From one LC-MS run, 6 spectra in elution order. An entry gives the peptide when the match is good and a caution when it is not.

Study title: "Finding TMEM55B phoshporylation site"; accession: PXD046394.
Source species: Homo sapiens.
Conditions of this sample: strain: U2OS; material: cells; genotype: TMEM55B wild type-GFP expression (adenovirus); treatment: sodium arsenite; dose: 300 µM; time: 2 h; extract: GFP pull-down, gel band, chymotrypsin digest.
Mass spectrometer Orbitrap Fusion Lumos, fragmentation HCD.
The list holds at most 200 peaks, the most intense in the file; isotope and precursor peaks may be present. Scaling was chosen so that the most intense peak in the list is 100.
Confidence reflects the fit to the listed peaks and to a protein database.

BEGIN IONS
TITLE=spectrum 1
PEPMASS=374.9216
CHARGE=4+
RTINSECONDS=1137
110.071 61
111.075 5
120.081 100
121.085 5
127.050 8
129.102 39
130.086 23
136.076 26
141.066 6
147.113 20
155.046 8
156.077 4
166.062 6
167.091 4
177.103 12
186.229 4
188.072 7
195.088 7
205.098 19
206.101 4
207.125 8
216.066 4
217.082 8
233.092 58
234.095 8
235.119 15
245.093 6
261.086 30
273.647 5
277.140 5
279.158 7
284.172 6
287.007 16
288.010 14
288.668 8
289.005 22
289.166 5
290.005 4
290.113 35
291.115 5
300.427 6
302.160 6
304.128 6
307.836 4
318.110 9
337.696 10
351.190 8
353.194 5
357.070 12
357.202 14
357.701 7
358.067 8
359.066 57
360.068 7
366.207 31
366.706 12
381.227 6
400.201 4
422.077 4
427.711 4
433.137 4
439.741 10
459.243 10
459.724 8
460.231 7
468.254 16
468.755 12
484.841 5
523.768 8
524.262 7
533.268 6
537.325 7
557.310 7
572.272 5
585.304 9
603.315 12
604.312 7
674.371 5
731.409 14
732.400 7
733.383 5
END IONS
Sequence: GN(-nh3)YDEGFGHRPHK, favoured, 70%
Neutral mass: 1495.657 Da
Marked peaks: 147.113 -> y1 | 284.172 -> y2 | 381.227 -> y3 | 537.325 -> y4 | 337.696 -> y5++ | 731.409 -> y6 | 366.207 -> y6++ | 439.741 -> y7++ | 468.254 -> y8++ | 155.046 -> b2 | 318.110 -> b3 | 433.137 -> b4 | 129.102 -> y1-H2O | 130.086 -> y1-NH3 | 523.768 -> y9-H2O++ | 524.262 -> y9-NH3++ | 127.050 -> a2 | 290.113 -> a3 | 167.091 -> internal GH-CO | 177.103 -> internal GF-CO | 195.088 -> internal GH | 205.098 -> internal GF | 207.125 -> internal PH-CO | 233.092 -> internal N(-nh3)Y-CO | 235.119 -> internal PH | 261.086 -> internal N(-nh3)Y | 351.190 -> internal GHR | 110.071 -> imm H | 120.081 -> imm F | 136.076 -> imm Y | 111.075 -> imm H isotope | 121.085 -> imm F isotope | 206.101 -> internal GF isotope | 234.095 -> internal N(-nh3)Y-CO isotope | 291.115 -> a3 isotope | 366.706 -> y6++ isotope | 468.755 -> y8++ isotope

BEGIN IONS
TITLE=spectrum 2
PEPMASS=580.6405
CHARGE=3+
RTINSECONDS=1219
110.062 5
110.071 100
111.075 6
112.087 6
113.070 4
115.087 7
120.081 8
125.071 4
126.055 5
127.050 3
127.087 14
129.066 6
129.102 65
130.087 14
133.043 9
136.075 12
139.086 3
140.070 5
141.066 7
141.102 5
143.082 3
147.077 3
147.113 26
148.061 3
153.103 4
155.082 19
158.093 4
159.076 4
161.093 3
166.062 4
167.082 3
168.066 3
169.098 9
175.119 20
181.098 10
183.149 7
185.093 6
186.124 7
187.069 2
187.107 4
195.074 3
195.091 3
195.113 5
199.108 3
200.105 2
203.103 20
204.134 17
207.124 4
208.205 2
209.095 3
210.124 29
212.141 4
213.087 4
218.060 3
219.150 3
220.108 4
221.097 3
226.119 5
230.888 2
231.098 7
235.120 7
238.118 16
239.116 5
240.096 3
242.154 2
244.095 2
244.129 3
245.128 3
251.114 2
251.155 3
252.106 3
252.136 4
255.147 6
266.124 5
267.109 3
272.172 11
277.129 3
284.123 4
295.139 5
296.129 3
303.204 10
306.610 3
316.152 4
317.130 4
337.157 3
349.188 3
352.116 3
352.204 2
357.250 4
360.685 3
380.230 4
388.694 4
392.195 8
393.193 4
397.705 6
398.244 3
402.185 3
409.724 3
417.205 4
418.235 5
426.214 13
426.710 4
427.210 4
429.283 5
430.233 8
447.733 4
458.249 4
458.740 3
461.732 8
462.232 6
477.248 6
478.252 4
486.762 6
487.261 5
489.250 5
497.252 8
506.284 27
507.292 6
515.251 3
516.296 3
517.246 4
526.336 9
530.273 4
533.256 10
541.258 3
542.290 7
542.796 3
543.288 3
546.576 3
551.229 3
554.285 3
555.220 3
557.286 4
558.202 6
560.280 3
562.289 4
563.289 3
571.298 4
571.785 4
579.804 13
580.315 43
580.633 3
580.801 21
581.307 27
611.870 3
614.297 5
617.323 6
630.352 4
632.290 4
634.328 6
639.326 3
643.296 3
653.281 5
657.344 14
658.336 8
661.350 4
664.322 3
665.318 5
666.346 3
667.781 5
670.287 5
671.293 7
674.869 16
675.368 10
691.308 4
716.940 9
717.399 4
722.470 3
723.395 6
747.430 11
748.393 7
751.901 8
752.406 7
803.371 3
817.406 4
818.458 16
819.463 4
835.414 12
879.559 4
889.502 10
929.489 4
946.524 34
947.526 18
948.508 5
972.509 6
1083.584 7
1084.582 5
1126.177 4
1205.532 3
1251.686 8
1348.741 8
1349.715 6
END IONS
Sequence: GT(-h2o)PGPPPAHGAALQPHPR, favoured, 80%
Neutral mass: 1738.900 Da
Marked peaks: 175.119 -> y1 | 272.172 -> y2 | 506.284 -> y4 | 747.430 -> y6 | 818.458 -> y7 | 889.502 -> y8 | 946.524 -> y9 | 1083.584 -> y10 | 542.290 -> y10++ | 1251.686 -> y12 | 1348.741 -> y13 | 674.869 -> y13++ | 723.395 -> y14++ | 751.901 -> y15++ | 141.066 -> b2 | 238.118 -> b3 | 295.139 -> b4 | 392.195 -> b5 | 489.250 -> b6 | 657.344 -> b8 | 397.705 -> b9++ | 426.214 -> b10++ | 461.732 -> b11++ | 497.252 -> b12++ | 666.346 -> b15++ | 158.093 -> y1-NH3 | 255.147 -> y2-NH3 | 617.323 -> y5-NH3 | 929.489 -> y9-NH3 | 220.108 -> b3-H2O | 277.129 -> b4-H2O | 639.326 -> b8-H2O | 388.694 -> b9-H2O++ | 417.205 -> b10-H2O++ | 113.070 -> a2 | 210.124 -> a3 | 115.087 -> internal AA-CO | 127.087 -> internal PG-CO | 129.066 -> internal GA | 141.102 -> internal PA-CO | 143.082 -> internal AA | 153.103 -> internal T(-h2o)P-CO | 155.082 -> internal PG | 169.098 -> internal PA | 181.098 -> internal T(-h2o)P | 195.113 -> internal PP | 200.105 -> internal GAA | 207.124 -> internal PH-CO | 226.119 -> internal QP | 235.120 -> internal PH | 252.136 -> internal PGP | 266.124 -> internal AHG | 349.188 -> internal PGPP | 557.286 -> internal PPPAHG | 110.071 -> imm H | 112.087 -> imm R-NH3 | 111.075 -> imm H isotope | 462.232 -> b11++ isotope | 507.292 -> y4 isotope | 542.796 -> y10++ isotope | 675.368 -> y13++ isotope | 752.406 -> y15++ isotope | 819.463 -> y7 isotope | 947.526 -> y9 isotope | 1084.582 -> y10 isotope

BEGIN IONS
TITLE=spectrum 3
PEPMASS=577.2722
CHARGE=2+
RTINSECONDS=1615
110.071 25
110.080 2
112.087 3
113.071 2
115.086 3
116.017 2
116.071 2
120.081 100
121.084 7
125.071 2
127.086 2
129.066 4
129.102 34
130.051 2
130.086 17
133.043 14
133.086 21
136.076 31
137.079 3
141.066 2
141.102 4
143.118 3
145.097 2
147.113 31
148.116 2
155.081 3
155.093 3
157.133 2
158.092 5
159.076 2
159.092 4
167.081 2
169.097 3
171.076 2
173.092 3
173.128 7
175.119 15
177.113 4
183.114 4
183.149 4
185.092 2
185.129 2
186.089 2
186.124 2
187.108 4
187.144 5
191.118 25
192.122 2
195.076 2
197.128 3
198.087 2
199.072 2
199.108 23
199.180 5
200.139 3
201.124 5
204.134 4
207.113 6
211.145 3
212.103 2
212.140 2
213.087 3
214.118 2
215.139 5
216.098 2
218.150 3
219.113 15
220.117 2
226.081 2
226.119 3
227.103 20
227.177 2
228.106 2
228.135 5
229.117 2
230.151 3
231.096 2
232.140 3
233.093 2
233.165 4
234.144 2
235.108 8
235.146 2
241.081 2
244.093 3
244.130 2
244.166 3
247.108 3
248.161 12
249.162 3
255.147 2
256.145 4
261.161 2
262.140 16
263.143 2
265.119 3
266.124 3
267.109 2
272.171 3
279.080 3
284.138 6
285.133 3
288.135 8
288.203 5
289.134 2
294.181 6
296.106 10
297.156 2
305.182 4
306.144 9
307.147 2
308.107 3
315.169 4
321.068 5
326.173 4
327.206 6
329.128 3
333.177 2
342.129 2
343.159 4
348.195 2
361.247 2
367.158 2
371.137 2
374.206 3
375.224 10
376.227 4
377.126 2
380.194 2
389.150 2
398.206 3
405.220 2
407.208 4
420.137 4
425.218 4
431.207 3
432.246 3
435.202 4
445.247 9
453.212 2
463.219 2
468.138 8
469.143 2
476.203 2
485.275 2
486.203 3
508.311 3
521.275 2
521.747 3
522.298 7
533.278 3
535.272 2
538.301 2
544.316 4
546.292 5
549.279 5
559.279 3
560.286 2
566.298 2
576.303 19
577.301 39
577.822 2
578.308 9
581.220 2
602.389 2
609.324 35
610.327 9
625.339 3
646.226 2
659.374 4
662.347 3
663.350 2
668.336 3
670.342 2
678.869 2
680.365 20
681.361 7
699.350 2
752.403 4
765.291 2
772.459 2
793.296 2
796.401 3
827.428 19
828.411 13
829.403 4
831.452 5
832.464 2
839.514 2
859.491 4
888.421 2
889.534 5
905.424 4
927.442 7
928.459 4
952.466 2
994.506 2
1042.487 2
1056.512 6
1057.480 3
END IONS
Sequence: PEVC(cam)C(cam)FITK, secure, 99%
Formula: C50H80N12O15S2; Mass error: -0.8 ppm; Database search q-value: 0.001; Protein: Zinc finger CCCH-type antiviral protein 1 (ZC3HAV1, Q7Z2W4); Location: 4-12; Neutral mass: 1152.530 Da; Order taken from the database: P1-E2
Marked peaks: 147.113 -> y1 | 248.161 -> y2 | 361.247 -> y3 | 508.311 -> y4 | 668.336 -> y5 | 927.442 -> y7 | 227.103 -> b2 | 326.173 -> b3 | 486.203 -> b4 | 646.226 -> b5 | 793.296 -> b6 | 129.102 -> y1-H2O | 130.086 -> y1-NH3 | 230.151 -> y2-H2O | 199.108 -> a2 | 371.137 -> internal EVC(cam)-H2O | 389.150 -> internal EVC(cam) | 420.137 -> internal VC(cam)C(cam) | 468.138 -> internal C(cam)C(cam)F | 581.220 -> internal C(cam)C(cam)FI | 120.081 -> imm F | 133.043 -> imm C(cam) | 121.084 -> imm F isotope | 148.116 -> y1 isotope | 228.106 -> b2 isotope | 249.162 -> y2 isotope | 469.143 -> internal C(cam)C(cam)F isotope

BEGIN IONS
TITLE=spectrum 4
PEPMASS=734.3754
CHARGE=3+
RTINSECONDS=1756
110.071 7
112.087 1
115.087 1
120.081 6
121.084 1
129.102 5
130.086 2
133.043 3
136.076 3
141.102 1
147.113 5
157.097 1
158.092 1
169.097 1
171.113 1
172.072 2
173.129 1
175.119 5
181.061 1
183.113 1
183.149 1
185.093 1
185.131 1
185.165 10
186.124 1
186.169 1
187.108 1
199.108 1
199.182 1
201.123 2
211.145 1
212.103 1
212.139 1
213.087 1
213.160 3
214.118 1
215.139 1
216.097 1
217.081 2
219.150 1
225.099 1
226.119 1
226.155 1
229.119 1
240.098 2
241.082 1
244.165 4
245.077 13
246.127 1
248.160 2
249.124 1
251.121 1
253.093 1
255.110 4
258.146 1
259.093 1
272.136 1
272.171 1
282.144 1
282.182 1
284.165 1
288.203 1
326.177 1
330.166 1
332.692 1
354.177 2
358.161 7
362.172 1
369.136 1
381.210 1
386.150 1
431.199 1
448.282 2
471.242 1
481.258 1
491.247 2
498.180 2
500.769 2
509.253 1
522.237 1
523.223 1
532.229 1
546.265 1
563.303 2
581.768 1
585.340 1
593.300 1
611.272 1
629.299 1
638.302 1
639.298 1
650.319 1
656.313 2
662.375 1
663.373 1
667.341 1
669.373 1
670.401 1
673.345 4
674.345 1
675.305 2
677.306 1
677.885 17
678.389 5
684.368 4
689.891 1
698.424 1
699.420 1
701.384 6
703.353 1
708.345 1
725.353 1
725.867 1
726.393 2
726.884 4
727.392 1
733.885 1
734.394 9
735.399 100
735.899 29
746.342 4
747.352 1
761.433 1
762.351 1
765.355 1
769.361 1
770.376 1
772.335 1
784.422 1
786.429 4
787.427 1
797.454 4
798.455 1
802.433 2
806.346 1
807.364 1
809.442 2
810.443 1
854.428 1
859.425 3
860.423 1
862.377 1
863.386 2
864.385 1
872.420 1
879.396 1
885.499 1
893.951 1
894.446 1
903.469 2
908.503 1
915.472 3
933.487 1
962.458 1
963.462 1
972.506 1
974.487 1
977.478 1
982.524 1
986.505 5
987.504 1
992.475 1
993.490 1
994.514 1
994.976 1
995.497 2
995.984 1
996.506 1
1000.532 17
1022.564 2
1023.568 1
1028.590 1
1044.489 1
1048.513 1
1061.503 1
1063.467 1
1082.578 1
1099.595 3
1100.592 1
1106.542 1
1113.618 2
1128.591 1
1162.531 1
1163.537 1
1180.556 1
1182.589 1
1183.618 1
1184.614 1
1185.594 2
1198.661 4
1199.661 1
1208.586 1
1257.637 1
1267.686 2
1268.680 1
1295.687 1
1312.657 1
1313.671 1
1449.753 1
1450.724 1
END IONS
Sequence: LVSN(deam)HSLHETSSVFVDSLTK, favoured, 65%
Neutral mass: 2200.104 Da
Marked peaks: 147.113 -> y1 | 248.160 -> y2 | 448.282 -> y4 | 563.303 -> y5 | 662.375 -> y6 | 809.442 -> y7 | 908.503 -> y8 | 1082.578 -> y10 | 1183.618 -> y11 | 1312.657 -> y12 | 725.353 -> y13++ | 893.951 -> y16++ | 994.976 -> y18++ | 213.160 -> b2 | 770.376 -> b14++ | 977.478 -> b18++ | 129.102 -> y1-H2O | 130.086 -> y1-NH3 | 282.182 -> b3-H2O | 872.420 -> b8-NH3 | 638.302 -> b12-H2O++ | 185.165 -> a2 | 110.071 -> imm H | 120.081 -> imm F | 121.084 -> imm F isotope | 186.169 -> a2 isotope | 663.373 -> y6 isotope | 810.443 -> y7 isotope | 894.446 -> y16++ isotope | 1184.614 -> y11 isotope | 1313.671 -> y12 isotope

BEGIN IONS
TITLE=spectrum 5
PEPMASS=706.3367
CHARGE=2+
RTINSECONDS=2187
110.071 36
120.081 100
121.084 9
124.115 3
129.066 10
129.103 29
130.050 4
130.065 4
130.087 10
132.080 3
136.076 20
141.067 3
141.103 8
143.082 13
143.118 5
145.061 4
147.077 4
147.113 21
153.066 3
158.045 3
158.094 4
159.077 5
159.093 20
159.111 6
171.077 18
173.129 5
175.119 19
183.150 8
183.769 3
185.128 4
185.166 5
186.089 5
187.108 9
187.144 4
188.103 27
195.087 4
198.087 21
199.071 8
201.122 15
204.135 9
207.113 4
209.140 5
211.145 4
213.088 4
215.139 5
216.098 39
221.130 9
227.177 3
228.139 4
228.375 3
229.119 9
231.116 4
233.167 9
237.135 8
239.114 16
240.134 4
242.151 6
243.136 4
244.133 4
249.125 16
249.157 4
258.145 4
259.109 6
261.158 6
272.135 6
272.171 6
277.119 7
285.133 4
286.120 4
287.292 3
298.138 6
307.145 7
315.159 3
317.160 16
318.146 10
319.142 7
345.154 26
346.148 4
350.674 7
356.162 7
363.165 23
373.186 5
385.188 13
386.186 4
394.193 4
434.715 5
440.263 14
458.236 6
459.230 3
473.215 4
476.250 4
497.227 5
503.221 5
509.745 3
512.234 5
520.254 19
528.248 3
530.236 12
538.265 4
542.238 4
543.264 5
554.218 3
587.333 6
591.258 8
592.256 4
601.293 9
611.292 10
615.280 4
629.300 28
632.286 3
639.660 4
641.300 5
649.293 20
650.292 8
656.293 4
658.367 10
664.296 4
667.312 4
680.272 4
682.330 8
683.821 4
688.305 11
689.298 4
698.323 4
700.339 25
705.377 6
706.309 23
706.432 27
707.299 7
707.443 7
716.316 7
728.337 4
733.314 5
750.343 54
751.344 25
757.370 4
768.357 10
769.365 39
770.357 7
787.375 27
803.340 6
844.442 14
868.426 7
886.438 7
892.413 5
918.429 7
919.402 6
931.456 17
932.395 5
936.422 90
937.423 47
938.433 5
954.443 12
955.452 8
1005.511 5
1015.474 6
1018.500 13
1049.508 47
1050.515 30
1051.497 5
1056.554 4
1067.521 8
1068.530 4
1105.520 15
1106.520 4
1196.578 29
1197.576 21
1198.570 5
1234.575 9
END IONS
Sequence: NTFLWTEFTD(-h2o)R, favoured, 80%; or NTFLWTEFT(-h2o)DR, outside chance, 10%
Localization is not certain.
Protein: Type 1 phosphatidylinositol 4,5-bisphosphate 4-phosphatase (PIP4P1, Q86T03); Location: 179-189; Neutral mass: 1410.659 Da
Marked peaks, assuming the first: 175.119 -> y1 | 272.135 -> y2 | 373.186 -> y3 | 520.254 -> y4 | 649.293 -> y5 | 750.343 -> y6 | 936.422 -> y7 | 1049.508 -> y8 | 1196.578 -> y9 | 216.098 -> b2 | 363.165 -> b3 | 476.250 -> b4 | 892.413 -> b7 | 158.094 -> y1-NH3 | 356.162 -> y3-NH3 | 503.221 -> y4-NH3 | 733.314 -> y6-NH3 | 919.402 -> y7-NH3 | 198.087 -> b2-H2O | 199.071 -> b2-NH3 | 345.154 -> b3-H2O | 458.236 -> b4-H2O | 459.230 -> b4-NH3 | 188.103 -> a2 | 221.130 -> internal TF-CO | 233.167 -> internal FL-CO | 249.125 -> internal TF | 259.109 -> internal EF-H2O | 261.158 -> internal FL | 277.119 -> internal EF | 120.081 -> imm F | 159.093 -> imm W | 121.084 -> imm F isotope | 650.292 -> y5 isotope | 751.344 -> y6 isotope | 937.423 -> y7 isotope | 938.433 -> y7 2nd isotope | 1050.515 -> y8 isotope | 1197.576 -> y9 isotope | 1198.570 -> y9 2nd isotope

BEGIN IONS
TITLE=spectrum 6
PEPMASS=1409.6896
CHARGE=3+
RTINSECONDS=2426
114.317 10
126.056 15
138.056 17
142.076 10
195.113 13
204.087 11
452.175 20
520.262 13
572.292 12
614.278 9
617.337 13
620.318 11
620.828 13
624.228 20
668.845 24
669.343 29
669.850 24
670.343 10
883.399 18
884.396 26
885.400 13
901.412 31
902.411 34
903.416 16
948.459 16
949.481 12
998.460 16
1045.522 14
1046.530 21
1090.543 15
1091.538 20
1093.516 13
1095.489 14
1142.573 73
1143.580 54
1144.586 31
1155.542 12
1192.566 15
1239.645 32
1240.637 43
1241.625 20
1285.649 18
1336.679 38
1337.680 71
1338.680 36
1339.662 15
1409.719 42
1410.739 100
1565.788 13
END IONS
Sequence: no peptide assigned
Neutral mass: 4226.047 Da